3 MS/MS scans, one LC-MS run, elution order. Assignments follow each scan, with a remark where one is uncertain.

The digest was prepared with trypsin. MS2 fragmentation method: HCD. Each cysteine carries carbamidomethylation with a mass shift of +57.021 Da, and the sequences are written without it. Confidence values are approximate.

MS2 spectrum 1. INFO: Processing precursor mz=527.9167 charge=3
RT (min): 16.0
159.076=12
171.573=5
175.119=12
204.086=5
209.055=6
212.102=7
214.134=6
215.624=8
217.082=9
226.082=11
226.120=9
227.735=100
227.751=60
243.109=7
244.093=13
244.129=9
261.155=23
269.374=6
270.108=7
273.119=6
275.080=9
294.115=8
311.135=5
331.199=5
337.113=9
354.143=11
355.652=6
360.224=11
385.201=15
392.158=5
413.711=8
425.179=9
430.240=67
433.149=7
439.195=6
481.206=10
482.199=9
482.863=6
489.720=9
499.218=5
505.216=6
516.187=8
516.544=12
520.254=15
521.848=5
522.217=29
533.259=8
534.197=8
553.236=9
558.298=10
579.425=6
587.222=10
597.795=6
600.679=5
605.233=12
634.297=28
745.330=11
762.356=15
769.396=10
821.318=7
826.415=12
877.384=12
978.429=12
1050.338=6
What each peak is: y1 +R 175.119, y4 +PSA 430.240, y4²⁺ 215.624, y5 +Q 558.298, y7 +PN 769.396, y7²⁺ 385.201, y8 +G 826.415, y8²⁺ 413.711, b2 +EN 244.093, y11-NH3²⁺ 533.259, b2-H2O 226.082, b3-H2O 354.143, b4-H2O 482.199, b5-H2O 553.236, int(ANG) 243.109
Top hit: ENQQAANGPNQPSAR (fairly high, 90%)
Modified residues: none | Calculated mass: 1580.7291 Da | Backbone bonds with an ion: 6 of 14
Likely co-fragmented peptide: TGNCTATDQNCVNK (3+), giving b2 159.076, y2 261.155, b3 273.119, y3 360.224, b4 433.149, y4 520.254, b5 534.197, b6 605.233, y5 634.297, y6 762.356, y7 877.384, y8 978.429

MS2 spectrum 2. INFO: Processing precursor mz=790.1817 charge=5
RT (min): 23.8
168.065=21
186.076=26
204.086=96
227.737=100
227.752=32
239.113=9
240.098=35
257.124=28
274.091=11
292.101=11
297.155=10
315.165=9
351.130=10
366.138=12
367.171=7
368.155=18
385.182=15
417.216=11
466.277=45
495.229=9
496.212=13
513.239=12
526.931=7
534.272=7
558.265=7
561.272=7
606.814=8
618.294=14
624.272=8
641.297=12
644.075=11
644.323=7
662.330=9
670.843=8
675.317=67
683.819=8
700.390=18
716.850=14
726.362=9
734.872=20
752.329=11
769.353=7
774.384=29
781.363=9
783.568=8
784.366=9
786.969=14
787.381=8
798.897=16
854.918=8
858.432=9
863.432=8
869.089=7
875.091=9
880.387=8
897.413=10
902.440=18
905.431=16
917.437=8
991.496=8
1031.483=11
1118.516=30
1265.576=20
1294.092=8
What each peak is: y4 466.277, y6 +PH 700.390, y10²⁺ 606.814, y11²⁺ +Q 670.843, y12²⁺ +Q 734.872, y13²⁺ +Q 798.897, b5 558.265, y9-NH3²⁺ 534.272, y11-NH3²⁺ 662.330, y12-NH3²⁺ 726.362
Top hit: GLNSWQQQQQQQQQQQQQQQQQQQQQPHPPPR (low, 60%) or something unlisted (low, 40%)

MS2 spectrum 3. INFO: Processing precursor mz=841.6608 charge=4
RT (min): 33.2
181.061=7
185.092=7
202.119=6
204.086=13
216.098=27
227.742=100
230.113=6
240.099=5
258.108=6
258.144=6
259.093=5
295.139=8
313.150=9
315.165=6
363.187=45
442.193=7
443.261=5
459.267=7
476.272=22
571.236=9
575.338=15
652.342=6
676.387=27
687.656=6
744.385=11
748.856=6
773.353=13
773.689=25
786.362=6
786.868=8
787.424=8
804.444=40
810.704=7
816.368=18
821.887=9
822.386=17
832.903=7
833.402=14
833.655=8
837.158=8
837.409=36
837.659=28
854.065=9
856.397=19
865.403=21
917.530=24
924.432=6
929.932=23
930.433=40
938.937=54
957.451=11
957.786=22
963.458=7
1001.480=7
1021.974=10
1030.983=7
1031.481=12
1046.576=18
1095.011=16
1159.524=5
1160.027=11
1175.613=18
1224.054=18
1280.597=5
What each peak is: y3 +SEK 363.187, y4 +I 476.272, y5 +V 575.338, y6 +T 676.387, y7 +Q 804.444, y8 +L 917.530, y8²⁺ 459.267, y9 +E 1046.576, y10 +E 1175.613, y11²⁺ +Q 652.342, y13²⁺ +PS 744.385, b2 +SQ 216.098, b3 +V 315.165, b13²⁺ 786.362, b14²⁺ +A 821.887, b15²⁺ +S 865.403, b16²⁺ +F 938.937, b18²⁺ +PS 1030.983, b18³⁺ 687.656, b19²⁺ +Q 1095.011, b20²⁺ +E 1159.524, b20³⁺ 773.353, b21²⁺ +E 1224.054, b21³⁺ 816.368, b22²⁺ +L 1280.597, b22³⁺ 854.065, b24³⁺ +QT 930.433, b25³⁺ +V 963.458, y2-H2O 258.144, y7-NH3 787.424, b15-H2O²⁺ 856.397, b16-H2O²⁺ 929.932, b18-H2O²⁺ 1021.974, precursor-H2O⁴⁺ 837.158, precursor-NH3⁴⁺ 837.409, int(PS) 185.092, int(QT-CO) 202.119, int(QT) 230.113, int(EQ-H2O) 240.099, int(EQ) 258.108, int(EE) 259.093, int(PSQ-H2O) 295.139, int(PSQ) 313.150, int(PSQE) 442.193, int(PSQEE) 571.236, b20³⁺ iso1 773.689, b13²⁺ iso1 786.868, b14²⁺ iso1 822.386, precursor-NH3⁴⁺ iso1 837.659, b18²⁺ iso1 1031.481, b20²⁺ iso1 1160.027
Top hit: SQVEQLNHQNHQQASFPSQEELQTVISEK (high, 99%)
Modified residues: none | Calculated mass: 3362.6127 Da | Backbone bonds with an ion: 15 of 28